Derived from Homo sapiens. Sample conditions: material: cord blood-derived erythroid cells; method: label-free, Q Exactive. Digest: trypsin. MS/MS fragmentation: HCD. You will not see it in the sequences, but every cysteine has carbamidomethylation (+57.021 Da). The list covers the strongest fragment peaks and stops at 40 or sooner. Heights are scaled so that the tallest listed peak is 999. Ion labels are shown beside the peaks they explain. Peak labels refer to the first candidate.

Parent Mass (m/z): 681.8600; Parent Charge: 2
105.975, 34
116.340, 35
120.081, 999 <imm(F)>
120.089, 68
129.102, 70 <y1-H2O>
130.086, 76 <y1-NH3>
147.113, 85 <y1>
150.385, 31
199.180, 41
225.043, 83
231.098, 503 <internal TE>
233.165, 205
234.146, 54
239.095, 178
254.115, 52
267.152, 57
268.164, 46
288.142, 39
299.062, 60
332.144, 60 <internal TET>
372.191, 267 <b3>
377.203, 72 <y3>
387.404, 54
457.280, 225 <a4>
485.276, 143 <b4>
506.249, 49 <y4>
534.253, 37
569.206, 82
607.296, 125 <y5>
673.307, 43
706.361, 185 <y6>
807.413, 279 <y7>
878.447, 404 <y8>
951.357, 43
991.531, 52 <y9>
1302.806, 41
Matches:
1. [Gln->pyro-Glu]-QLFIATVTETEK | firm, 99%
Modifications: cyclisation to pyroglutamate on the N-terminus; Formula: C62H99N13O21; Theoretical neutral mass: 1361.7078 Da; Cleavages seen: 8 of 11; Measured neutral mass: 1361.705 Da; Order not fixed by the main ion series: Q1-F3, T10-E11